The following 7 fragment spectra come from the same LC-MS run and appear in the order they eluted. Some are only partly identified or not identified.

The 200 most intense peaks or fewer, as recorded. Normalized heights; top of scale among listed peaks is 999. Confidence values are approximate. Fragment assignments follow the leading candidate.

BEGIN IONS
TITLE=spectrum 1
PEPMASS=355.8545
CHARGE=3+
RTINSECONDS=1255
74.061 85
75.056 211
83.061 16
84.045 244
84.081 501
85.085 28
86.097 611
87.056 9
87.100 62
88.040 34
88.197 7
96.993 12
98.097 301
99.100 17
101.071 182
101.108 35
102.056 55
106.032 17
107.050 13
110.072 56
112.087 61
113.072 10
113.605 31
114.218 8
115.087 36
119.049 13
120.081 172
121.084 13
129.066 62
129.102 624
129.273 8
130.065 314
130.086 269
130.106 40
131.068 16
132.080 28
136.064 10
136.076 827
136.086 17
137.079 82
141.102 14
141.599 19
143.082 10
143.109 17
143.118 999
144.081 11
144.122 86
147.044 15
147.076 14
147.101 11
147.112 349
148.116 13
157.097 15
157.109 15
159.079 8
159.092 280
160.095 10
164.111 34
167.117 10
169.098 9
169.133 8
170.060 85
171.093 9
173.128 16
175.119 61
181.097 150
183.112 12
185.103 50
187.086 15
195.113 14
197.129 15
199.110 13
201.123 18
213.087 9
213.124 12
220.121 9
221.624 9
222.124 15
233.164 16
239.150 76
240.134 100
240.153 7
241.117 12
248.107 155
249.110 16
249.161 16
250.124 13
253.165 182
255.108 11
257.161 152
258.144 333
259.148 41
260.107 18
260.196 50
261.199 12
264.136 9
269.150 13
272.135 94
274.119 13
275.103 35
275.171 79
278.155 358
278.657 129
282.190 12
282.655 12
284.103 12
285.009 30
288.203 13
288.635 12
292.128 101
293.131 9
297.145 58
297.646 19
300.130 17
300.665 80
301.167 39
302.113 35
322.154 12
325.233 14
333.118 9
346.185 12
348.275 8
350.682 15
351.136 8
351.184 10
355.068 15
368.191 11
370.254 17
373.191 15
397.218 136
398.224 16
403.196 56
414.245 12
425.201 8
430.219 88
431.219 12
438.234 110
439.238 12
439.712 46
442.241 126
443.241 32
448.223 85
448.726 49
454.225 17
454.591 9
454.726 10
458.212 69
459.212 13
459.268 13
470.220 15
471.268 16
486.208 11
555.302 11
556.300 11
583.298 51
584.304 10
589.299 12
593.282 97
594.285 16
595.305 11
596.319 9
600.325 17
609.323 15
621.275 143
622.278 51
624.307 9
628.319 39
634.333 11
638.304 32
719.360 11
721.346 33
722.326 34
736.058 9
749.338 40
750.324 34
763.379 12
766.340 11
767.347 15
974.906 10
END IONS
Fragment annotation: 74.061 [y1(2+)]; 84.045 [immonium Q-NH3]; 84.081 [immonium K-NH3]; 85.085 [immonium K-NH3 iso1]; 86.097 [immonium L/I]; 87.100 [immonium L/I iso1]; 88.040 [immonium D]; 101.071 [immonium Q]; 101.108 [immonium K]; 112.087 [immonium R-NH3]; 129.102 [y1-H2O]; 130.086 [y1-NH3]; 136.076 [immonium Y]; 137.079 [immonium Y iso1]; 143.118 [a1]; 144.122 [a1 iso1]; 147.112 [y1]; 148.116 [y1 iso1]; 159.092 [immonium W]; 160.095 [immonium W iso1]; 164.111 [b2(2+)]; 221.624 [b3(2+)]; 257.161 [y2-H2O]; 258.144 [y2-NH3]; 259.148 [y2-NH3 iso1]; 264.136 [int. YQ-CO]; 272.135 [int. RD]; 274.119 [int. DW-CO]; 275.171 [y2]; 292.128 [int. YQ]; 293.131 [int. YQ iso1]; 302.113 [int. DW]; 414.245 [a3]; 438.234 [y3]; 439.238 [y3 iso1]; 439.712 [y6-NH3(2+)]; 442.241 [b3]; 443.241 [b3 iso1]; 448.223 [y6(2+)]; 448.726 [y6(2+) iso1]; 458.212 [int. RDW]; 459.212 [int. RDW iso1]; 600.325 [a4]; 621.275 [int. RDWY]; 622.278 [int. RDWY iso1]; 624.307 [y4]; 628.319 [b4]
Assignment: [+57.0215]-IRDWYQK
Conf.: likely, 80%
Lower-ranked matches: none of these, unlikely, 20%

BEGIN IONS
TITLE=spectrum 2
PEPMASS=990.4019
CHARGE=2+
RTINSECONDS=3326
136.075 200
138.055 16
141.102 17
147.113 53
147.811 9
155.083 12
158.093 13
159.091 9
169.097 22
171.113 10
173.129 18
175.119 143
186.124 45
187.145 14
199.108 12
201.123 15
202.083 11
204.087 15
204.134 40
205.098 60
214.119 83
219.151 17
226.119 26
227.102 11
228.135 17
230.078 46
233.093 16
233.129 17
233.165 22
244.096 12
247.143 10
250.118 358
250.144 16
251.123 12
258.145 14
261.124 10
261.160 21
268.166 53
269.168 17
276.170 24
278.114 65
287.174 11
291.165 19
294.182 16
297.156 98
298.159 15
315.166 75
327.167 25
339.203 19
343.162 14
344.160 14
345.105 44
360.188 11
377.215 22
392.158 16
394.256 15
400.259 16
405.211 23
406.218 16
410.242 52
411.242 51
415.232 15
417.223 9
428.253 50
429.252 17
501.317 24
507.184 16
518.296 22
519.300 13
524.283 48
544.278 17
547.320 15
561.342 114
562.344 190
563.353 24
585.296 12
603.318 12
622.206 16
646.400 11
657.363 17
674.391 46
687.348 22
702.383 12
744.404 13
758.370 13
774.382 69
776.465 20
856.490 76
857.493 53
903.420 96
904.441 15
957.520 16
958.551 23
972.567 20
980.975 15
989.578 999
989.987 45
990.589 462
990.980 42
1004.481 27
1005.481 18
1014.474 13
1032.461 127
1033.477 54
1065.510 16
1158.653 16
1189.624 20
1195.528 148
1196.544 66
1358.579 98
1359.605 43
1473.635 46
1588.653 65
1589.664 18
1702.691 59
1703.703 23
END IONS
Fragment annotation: 136.075 [immonium Y]; 158.093 [y1-NH3]; 175.119 [y1]; 202.083 [int. ND-CO]; 230.078 [int. ND]; 250.118 [a2]; 251.123 [a2 iso1]; 276.170 [y2]; 278.114 [b2]; 345.105 [int. NDD]; 360.188 [y3-NH3]; 377.215 [y3]; 392.158 [b3]; 507.184 [b4]; 524.283 [y4]; 622.206 [b5]; 687.348 [y5]; 774.382 [y6]; 903.420 [y7]; 1032.461 [y8]; 1195.528 [y9]; 1358.579 [y10]; 1473.635 [y11]; 1588.653 [y12]; 1589.664 [y12 iso1]; 1702.691 [y13]; 1703.703 [y13 iso1]
Assignment: [+57.0215]-GYNDDYYEESYFTTR
Conf.: likely, 65%
Lower-ranked matches: none of these, unlikely, 35%

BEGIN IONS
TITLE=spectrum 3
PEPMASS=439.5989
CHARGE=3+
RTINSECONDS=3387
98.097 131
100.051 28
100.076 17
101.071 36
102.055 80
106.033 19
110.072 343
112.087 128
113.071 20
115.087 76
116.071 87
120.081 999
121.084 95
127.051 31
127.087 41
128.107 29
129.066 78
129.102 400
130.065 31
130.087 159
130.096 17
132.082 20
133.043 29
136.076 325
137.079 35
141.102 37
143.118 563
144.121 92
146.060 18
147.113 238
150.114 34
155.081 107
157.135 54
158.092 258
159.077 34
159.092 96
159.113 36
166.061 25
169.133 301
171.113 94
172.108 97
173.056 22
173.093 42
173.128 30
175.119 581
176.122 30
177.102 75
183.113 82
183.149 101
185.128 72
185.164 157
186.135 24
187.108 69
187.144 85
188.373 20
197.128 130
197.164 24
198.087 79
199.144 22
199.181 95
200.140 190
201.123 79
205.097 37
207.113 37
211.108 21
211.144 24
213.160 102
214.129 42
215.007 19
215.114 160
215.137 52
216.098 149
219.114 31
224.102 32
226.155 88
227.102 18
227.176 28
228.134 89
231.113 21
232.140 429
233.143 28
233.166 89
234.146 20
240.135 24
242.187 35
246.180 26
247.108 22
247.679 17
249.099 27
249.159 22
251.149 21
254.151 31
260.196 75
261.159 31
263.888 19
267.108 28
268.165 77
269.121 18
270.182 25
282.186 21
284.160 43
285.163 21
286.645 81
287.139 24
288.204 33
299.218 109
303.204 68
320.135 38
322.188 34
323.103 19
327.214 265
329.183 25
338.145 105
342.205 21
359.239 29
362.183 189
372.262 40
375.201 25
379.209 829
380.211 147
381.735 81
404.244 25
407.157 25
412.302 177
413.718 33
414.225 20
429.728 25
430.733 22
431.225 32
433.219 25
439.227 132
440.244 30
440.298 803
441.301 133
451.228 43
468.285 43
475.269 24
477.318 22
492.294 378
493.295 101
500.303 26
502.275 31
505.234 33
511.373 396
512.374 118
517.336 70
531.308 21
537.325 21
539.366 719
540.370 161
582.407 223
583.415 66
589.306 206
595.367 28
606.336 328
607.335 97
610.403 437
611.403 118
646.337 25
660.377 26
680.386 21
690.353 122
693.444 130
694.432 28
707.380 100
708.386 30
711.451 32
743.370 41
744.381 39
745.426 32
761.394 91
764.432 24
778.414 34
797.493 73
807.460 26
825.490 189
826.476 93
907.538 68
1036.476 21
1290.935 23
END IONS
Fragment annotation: 112.087 [immonium R-NH3]; 120.081 [immonium F]; 121.084 [immonium F iso1]; 143.118 [int. VA-CO]; 144.121 [int. VA-CO iso1]; 155.081 [int. AT-H2O]; 158.092 [y1-NH3]; 171.113 [int. VA]; 173.093 [int. AT]; 175.119 [y1]; 176.122 [y1 iso1]; 177.102 [int. FG-CO]; 185.164 [int. LV-CO]; 186.135 [a1]; 198.087 [int. TN-H2O]; 199.181 [int. IL-CO]; 200.140 [int. NL-CO]; 205.097 [int. FG]; 213.160 [int. LV]; 214.129 [b1]; 215.114 [y2-NH3]; 216.098 [int. TN]; 227.176 [int. IL]; 228.134 [int. NL]; 232.140 [y2]; 233.143 [y2 iso1]; 233.166 [int. LF-CO]; 261.159 [int. LF]; 299.218 [a2]; 327.214 [b2]; 329.183 [int. TNL]; 362.183 [y3-NH3]; 375.201 [int. NLF]; 379.209 [y3]; 380.211 [y3 iso1]; 404.244 [b7-H2O(2+)]; 412.302 [a3]; 475.269 [y4-NH3]; 492.294 [y4]; 493.295 [y4 iso1]; 511.373 [a4]; 512.374 [a4 iso1]; 539.366 [b4]; 540.370 [b4 iso1]; 582.407 [a5]; 583.415 [a5 iso1]; 589.306 [y5-NH3]; 606.336 [y5]; 607.335 [y5 iso1]; 610.403 [b5]; 611.403 [b5 iso1]; 690.353 [y6-NH3]; 693.444 [b6-H2O]; 707.380 [y6]; 708.386 [y6 iso1]; 711.451 [b6]; 761.394 [y7-NH3]; 778.414 [y7]; 825.490 [b7]
Assignment: [+57.0215]-RILVATNLFGR
Conf.: probable, 90%
Matched intensity: 59%; Backbone bonds with an ion: 9 of 10

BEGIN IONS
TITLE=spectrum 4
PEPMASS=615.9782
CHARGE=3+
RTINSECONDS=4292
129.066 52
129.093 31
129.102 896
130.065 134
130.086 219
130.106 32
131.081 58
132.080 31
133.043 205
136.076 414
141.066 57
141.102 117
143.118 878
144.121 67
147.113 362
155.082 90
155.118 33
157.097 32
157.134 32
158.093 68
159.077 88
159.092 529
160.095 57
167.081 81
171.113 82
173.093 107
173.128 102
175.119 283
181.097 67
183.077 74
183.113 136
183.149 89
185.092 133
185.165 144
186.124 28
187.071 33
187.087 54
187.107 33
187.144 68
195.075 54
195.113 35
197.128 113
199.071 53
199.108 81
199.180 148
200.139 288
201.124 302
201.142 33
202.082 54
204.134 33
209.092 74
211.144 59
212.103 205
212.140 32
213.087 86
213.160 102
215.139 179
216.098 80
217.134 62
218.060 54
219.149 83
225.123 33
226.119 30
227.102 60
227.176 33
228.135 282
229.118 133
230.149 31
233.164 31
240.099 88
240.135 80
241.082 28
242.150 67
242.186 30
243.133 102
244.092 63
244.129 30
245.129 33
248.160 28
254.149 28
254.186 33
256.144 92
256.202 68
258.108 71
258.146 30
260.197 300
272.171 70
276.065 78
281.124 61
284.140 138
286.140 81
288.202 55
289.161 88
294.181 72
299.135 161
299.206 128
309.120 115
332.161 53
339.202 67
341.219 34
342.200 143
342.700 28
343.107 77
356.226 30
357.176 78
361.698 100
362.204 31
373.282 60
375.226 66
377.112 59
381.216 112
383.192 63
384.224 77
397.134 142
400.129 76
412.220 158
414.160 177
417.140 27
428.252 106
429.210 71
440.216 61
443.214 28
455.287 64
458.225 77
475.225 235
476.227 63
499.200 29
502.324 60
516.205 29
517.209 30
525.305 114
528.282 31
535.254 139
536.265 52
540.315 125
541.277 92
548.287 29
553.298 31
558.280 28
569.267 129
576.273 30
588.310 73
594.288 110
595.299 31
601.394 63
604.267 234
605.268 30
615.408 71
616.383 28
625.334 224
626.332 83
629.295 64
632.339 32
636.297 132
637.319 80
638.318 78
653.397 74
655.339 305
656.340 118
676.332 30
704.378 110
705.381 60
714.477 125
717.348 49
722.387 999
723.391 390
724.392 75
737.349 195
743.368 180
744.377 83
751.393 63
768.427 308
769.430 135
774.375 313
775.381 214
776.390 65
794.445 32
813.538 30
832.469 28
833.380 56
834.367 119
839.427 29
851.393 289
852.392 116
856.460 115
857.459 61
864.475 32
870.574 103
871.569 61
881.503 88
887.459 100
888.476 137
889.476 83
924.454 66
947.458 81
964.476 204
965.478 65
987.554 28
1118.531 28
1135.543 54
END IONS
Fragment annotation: 129.102 [y1-H2O]; 130.086 [y1-NH3]; 130.106 [y1-H2O iso1]; 141.102 [b2-H2O(2+)]; 143.118 [a1]; 144.121 [a1 iso1]; 147.113 [y1]; 159.092 [immonium W]; 160.095 [immonium W iso1]; 171.113 [b1]; 254.149 [b4-H2O(2+)]; 281.124 [int. PNS-H2O]; 294.181 [y2]; 299.135 [int. PNS]; 299.206 [b2]; 332.161 [int. PFS]; 361.698 [y6(2+)]; 381.216 [y3]; 414.160 [int. PNSD]; 428.252 [b3]; 525.305 [b4]; 528.282 [y4]; 541.277 [int. KEPW]; 625.334 [y5]; 626.332 [y5 iso1]; 704.378 [y6-H2O]; 705.381 [y6-H2O iso1]; 722.387 [y6]; 723.391 [y6 iso1]; 724.392 [y6 iso2]; 924.454 [y8]; 1118.531 [y10-NH3]; 1135.543 [y10]
Assignment: [+57.0215]-LKEPWPNSDPPFSFK
Conf.: probable, 85%
Lower-ranked matches: none of these, unlikely, 15%
Matched intensity: 30%; Backbone bonds with an ion: 12 of 14; Species: Homo sapiens

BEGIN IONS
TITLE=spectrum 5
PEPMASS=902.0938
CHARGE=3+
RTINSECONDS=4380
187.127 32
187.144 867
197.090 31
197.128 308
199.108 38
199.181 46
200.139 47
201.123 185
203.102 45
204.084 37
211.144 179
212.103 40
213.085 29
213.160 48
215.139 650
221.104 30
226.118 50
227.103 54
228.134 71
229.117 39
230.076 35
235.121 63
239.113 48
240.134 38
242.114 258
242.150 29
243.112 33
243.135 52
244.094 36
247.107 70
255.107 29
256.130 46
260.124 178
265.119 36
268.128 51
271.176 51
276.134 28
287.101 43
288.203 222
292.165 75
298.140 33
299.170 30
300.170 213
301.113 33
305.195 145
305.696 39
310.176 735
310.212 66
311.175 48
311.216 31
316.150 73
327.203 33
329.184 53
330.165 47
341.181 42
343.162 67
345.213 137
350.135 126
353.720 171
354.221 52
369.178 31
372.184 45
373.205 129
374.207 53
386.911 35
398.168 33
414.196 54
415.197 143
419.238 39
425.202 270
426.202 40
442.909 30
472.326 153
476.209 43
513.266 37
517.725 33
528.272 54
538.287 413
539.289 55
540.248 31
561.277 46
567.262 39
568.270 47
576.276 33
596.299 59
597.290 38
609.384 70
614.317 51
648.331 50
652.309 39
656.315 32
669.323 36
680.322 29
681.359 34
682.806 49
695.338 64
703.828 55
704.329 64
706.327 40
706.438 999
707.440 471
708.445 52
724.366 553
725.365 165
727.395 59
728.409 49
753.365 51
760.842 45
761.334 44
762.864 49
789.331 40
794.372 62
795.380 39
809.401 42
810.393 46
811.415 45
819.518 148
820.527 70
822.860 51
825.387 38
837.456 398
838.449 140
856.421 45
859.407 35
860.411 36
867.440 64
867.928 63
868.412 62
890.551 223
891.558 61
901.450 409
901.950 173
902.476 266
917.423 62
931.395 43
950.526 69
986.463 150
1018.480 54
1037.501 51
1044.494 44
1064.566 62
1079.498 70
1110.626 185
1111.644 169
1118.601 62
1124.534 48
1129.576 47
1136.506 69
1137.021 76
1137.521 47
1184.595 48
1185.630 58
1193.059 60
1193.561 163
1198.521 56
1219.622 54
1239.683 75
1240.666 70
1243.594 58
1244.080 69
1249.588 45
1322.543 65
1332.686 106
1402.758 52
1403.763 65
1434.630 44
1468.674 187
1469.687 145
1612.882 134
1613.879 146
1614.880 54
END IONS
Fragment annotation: 292.165 [y2-H2O]; 310.176 [y2]; 341.181 [y5(2+)]; 568.270 [y4]; 681.359 [y5]; 867.440 [y6]; 1243.594 [b10]; 1249.588 [y20-H2O(2+)]
Assignment: WPSLM[+15.9949]KHYSPTDYVNWLEEYK as its M+2 isotope
Conf.: unlikely, 25%
Lower-ranked matches: none of these, likely, 75%

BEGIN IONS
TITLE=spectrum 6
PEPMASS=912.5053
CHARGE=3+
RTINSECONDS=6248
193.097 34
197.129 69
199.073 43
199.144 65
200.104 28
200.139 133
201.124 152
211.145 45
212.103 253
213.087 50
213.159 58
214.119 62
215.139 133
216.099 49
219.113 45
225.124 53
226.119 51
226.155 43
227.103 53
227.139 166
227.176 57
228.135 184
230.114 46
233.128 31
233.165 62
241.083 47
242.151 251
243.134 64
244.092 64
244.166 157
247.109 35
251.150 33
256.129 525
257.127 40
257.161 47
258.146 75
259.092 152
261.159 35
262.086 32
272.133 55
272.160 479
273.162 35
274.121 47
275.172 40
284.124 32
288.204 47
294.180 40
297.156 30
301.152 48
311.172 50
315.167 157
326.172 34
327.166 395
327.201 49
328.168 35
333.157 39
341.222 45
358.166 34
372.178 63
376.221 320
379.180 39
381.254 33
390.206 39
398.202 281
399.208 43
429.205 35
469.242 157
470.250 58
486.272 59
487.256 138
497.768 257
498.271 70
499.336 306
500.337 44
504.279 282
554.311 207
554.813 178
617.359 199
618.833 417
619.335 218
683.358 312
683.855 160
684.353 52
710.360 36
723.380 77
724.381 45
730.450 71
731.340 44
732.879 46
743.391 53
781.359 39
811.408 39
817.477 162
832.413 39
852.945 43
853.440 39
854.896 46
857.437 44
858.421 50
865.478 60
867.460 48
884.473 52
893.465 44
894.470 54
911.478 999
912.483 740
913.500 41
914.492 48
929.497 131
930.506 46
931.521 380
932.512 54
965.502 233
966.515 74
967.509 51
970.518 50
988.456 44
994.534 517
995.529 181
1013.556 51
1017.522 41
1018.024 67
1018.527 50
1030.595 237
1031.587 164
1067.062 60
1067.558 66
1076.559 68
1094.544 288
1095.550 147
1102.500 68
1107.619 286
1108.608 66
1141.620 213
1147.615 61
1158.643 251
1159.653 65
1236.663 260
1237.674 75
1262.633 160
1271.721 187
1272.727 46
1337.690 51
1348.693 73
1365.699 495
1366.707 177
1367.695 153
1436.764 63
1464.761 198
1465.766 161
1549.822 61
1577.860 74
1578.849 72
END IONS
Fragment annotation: -
Assignment: no confident match

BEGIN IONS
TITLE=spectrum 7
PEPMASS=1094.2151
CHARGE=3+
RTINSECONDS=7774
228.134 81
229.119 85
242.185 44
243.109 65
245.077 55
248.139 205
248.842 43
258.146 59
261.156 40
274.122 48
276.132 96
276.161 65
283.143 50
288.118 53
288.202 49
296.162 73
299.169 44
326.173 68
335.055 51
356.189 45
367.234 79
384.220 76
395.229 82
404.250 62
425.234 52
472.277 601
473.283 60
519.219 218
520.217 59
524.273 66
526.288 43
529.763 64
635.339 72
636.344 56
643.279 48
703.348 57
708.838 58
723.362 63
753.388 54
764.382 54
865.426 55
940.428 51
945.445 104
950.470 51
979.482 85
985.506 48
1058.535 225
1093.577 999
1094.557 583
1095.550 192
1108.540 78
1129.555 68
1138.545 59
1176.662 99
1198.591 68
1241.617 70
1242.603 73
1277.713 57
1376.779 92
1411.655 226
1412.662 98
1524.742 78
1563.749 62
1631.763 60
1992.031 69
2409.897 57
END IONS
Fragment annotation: 228.134 [int. VQ]; 229.119 [int. DI]; 243.109 [int. NQ]; 248.139 [a2]; 258.146 [y2-H2O]; 276.132 [b2]; 288.118 [int. ATD]; 299.169 [int. IAN]; 326.173 [int. PVE]; 472.277 [y4]; 473.283 [y4 iso1]; 519.219 [b5]; 635.339 [y5]; 636.344 [y5 iso1]; 703.348 [b7]; 764.382 [y6]; 865.426 [y7]; 945.445 [b9]; 979.482 [y8]; 1058.535 [b10]; 1108.540 [y9-H2O]; 1129.555 [b11]; 1411.655 [y13]; 1412.662 [y13 iso1]; 1524.742 [y14]
Assignment: [+57.0215]-AFAGDIANQLATDAVQILGGNGFNTEYPVEK
Conf.: possible, 40%
Lower-ranked matches: none of these, possible, 60%

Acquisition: The sample analysed here came from Homo sapiens. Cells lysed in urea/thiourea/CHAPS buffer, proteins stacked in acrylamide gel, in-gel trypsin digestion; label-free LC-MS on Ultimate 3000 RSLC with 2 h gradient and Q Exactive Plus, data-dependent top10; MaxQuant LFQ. Sample conditions: strain: VM-CUB-1; material: cultured cells; genotype: empty vector control; health: urothelial carcinoma; medium: DMEM GlutaMAX with 10% fetal calf serum. The digest was prepared with trypsin. Fragmentation: HCD.